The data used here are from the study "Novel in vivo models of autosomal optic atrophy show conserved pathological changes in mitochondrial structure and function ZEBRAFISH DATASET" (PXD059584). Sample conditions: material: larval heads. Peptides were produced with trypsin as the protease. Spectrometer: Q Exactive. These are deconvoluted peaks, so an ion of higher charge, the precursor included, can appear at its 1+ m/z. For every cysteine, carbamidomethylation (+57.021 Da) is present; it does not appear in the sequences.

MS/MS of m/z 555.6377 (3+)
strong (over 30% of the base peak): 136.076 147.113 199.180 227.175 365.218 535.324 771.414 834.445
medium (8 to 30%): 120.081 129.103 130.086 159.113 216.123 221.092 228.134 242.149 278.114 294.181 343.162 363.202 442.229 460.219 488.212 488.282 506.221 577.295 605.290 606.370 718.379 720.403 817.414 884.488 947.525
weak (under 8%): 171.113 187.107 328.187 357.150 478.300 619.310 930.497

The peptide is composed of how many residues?
The peptide is 16 residues long.

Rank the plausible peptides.
YGGLDVLINNAGIAFK
Conf.: almost certain

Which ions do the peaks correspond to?
- 120.081: immonium F
- 129.103: y1-18
- 130.086: y1-17
- 136.076: immonium Y
- 147.113: y1
- 171.113: GL internal
- 199.180: LI-28 internal
- 221.092: b2
- 227.175: LI internal
- 228.134: IN internal
- 242.149: AGI internal
- 278.114: b3
- 294.181: y2
- 328.187: LDV internal
- 343.162: GGLD internal
- 357.150: NNAG internal
- 365.218: y3
- 478.300: y4
- 488.212: b5-18
- 506.221: b5
- 535.324: y5
- 577.295: a6
- 605.290: b6
- 718.379: b7
- 720.403: y7
- 817.414: y8-17
- 834.445: y8
- 930.497: y9-17
- 947.525: y9